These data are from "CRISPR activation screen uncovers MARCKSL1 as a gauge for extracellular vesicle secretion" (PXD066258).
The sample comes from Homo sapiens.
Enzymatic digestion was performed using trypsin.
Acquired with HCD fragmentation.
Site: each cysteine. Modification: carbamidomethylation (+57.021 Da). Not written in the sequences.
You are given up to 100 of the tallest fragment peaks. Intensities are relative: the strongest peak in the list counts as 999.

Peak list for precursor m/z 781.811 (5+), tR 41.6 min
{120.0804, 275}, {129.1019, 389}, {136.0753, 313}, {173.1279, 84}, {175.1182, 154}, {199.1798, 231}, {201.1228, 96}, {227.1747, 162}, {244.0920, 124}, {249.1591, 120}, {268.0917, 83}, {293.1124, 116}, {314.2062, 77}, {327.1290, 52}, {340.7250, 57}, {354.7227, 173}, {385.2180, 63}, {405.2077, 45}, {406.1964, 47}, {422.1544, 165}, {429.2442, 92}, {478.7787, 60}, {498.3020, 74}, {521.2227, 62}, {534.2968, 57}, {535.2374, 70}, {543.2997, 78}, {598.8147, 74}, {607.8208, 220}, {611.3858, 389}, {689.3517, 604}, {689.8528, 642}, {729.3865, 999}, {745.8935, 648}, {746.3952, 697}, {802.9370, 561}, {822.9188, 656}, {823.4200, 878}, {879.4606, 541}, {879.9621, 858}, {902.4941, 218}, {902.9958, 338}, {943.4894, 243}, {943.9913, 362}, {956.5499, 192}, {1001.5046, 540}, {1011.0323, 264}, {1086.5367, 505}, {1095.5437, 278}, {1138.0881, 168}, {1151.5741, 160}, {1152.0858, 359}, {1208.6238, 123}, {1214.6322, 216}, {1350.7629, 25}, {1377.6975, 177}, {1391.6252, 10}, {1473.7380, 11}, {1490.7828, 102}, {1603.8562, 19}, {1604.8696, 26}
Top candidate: IRDLLPVMCDRAGFIQDTSLILYEEVKPNLTER (0.99)
Bond coverage: 18 of 32
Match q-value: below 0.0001
From protein: Ubiquitin carboxyl-terminal hydrolase 7 (USP7, Q93009)
Observed mass: 3904.019 Da
Stretches of unproven order: I1-D3, V7-F14, D17-T18, S19-L20, P28-L30, T31-E32
Peak annotations:
immonium F 120.0804
immonium Y 136.0753
int(SL-CO) 173.1279
y1 175.1182
int(LL-CO) 199.1798
int(SL) 201.1228
int(LL) 227.1747
int(QD) 244.0920
int(YE) 293.1124
int(SLI) 314.2062
b6^2 354.7227
b3 385.2180
y3 405.2077
int(LYE) 406.1964
int(YEE) 422.1544
y7^2 429.2442
y8^2 478.7787
b4 498.3020
int(YEEV) 521.2227
y9-H2O^2 534.2968
int(LYEE) 535.2374
y9^2 543.2997
y10-H2O^2 598.8147
y10^2 607.8208
b5 611.3858
y11^2 689.3517
y11^2 isotope 689.8528
y6 729.3865
y12^2 745.8935
y12^2 isotope 746.3952
b14^2 822.9188
b14^2 isotope 823.4200
b15^2 879.4606
b15^2 isotope 879.9621
y15^2 902.4941
y15^2 isotope 902.9958
b16^2 943.4894
b16^2 isotope 943.9913
y8 956.5499
b19-NH3^2 1086.5367
b20^2 1151.5741
b20^2 isotope 1152.0858
y10 1214.6322
y11 1377.6975
y12 1490.7828
y13 1603.8562
y13 isotope 1604.8696